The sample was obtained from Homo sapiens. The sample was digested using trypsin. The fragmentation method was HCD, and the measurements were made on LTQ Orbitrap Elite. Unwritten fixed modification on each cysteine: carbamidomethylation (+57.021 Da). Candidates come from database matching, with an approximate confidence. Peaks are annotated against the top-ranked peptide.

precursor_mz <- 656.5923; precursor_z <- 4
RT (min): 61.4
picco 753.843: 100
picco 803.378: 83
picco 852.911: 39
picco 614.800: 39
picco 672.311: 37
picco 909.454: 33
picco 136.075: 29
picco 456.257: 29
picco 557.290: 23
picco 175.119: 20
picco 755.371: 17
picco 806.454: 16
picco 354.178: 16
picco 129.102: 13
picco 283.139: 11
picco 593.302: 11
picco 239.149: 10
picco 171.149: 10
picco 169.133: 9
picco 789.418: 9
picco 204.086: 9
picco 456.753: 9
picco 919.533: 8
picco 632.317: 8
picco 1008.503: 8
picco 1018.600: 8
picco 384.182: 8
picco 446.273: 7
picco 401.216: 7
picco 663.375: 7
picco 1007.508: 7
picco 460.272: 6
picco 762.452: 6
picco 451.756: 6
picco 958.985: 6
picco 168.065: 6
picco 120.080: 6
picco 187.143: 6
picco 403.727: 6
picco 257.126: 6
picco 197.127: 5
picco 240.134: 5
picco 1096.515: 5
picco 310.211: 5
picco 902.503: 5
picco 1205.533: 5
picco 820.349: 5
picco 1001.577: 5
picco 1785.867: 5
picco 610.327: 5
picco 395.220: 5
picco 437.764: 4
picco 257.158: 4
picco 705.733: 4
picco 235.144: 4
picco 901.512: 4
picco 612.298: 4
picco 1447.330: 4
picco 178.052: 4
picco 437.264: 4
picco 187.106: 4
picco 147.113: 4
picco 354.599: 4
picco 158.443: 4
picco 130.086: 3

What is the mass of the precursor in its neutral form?
2622.340 Da, from (m/z − 1.00728) × 4.

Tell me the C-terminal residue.
Arginine, R.

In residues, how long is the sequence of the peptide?
24 residues in total.

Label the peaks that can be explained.
| m/z | ion |
|---|---|
| 175.119 | y1+ |
| 401.216 | y3+ |
| 456.257 | y8++ |
| 557.290 | y10++ |
| 614.800 | y11++ |
| 672.311 | y12++ |
| 753.843 | y13++ |
| 803.378 | y14++ |
| 852.911 | y15++ |
| 909.454 | y16++ |
| 958.985 | y17++ |
| 1007.508 | y18++ |
| 257.158 | b2+ |
| 610.327 | b6+ |
| 806.454 | b8+ |
| 403.727 | b8++ |
| 919.533 | b9+ |
| 460.272 | b9++ |
| 1018.600 | b10+ |
| 384.182 | y3-NH3+ |
| 1008.503 | y9-H2O+ |
| 239.149 | b2-H2O+ |
| 240.134 | b2-NH3+ |
| 120.080 | b2-H2O++ |
| 593.302 | b6-NH3+ |
| 789.418 | b8-NH3+ |
| 395.220 | b8-NH3++ |
| 901.512 | b9-H2O+ |
| 902.503 | b9-NH3+ |
| 451.756 | b9-NH3++ |
| 1001.577 | b10-NH3+ |
| 169.133 | int. PV-CO |
| 197.127 | int. PV |
| 257.126 | int. GQA |
| 283.139 | int. PGQ |
| 310.211 | int. PVL |
| 354.178 | int. PGQA |
| 136.075 | imm(Y) |

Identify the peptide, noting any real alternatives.
QKPGQAPVLVVYDDSDRPSGIPER
How sure: 0.99
Other candidates: -

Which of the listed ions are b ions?
b2, b6, b8, b9 and b10.

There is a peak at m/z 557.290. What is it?
That peak, m/z 557.290, is y10++: the last 10 residues (SDRPSGIPER), charge 2+.

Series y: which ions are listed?
y1, y3, y8, y10, y11, y12, y13, y14, y15, y16, y17 and y18.